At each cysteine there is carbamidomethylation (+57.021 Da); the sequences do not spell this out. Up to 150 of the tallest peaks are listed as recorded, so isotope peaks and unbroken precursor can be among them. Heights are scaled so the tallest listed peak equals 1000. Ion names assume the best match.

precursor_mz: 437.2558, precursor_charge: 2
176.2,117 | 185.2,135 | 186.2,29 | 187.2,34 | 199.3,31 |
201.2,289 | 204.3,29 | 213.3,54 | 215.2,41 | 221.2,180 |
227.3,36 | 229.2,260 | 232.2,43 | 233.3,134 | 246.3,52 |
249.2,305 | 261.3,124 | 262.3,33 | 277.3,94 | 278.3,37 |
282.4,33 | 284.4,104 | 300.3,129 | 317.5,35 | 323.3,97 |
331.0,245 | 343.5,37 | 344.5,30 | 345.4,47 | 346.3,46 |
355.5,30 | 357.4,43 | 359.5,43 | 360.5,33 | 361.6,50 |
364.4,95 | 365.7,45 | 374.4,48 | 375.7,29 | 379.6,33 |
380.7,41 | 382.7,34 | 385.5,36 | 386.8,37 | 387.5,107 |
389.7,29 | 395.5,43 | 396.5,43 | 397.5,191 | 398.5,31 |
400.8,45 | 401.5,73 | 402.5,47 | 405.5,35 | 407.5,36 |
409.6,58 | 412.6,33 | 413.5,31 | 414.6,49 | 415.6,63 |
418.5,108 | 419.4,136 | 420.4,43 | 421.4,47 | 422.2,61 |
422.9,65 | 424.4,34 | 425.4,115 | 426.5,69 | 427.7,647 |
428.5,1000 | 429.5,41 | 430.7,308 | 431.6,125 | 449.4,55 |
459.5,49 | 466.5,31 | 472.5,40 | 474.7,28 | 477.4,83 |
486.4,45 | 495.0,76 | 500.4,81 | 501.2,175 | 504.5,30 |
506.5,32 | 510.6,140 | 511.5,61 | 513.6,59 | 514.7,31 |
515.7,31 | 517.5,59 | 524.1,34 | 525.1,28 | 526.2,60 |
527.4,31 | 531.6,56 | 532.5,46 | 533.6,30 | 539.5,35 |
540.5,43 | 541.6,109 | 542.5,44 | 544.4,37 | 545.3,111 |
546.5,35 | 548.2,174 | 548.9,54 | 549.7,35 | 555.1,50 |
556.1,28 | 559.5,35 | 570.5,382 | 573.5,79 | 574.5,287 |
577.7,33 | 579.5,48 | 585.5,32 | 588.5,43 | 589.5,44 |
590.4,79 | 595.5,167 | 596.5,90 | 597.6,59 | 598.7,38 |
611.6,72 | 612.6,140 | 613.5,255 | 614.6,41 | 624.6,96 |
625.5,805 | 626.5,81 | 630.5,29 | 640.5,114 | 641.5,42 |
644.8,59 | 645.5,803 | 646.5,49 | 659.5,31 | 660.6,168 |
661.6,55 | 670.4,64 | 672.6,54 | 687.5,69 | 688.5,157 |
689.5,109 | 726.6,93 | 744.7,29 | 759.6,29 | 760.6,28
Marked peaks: y1 = 185.2 | a2 = 221.2 | b2 = 249.2 | y2 = 284.4 | y3 = 397.5 | y3 isotope = 398.5 | precursor-H2O²⁺ = 428.5 | b4 = 477.4 | b5 = 590.4 | y5 = 625.5 | y5 isotope = 626.5 | y6 = 726.6
Rank 1: FTDILVR[Label:13C(6)15N(4)]
Match confidence: 99%
PTMs: a heavy SILAC label on R7
Chemical formula: C34[13C]6H66N6[15N]4O11
Precursor error: -2.8 ppm
Bonds covered: 5 of 6
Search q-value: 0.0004
Taxon: Homo sapiens
Measured neutral mass: 872.497 Da
Order not fixed by the main ion series: D3-I4

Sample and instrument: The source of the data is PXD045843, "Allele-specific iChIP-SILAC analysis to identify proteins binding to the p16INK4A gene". The biological source of the sample is Homo sapiens. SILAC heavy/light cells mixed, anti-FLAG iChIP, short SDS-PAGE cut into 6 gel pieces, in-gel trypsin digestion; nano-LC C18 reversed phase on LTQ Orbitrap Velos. Sample details: strain: HCT116; material: cells; treatment: anti-FLAG immunoprecipitation (iChIP of p16INK4A locus). Protein cleavage by trypsin. Recorded with CID fragmentation (instrument: LTQ Orbitrap Velos). Fragment masses are of low resolution, good to about 0.5 m/z.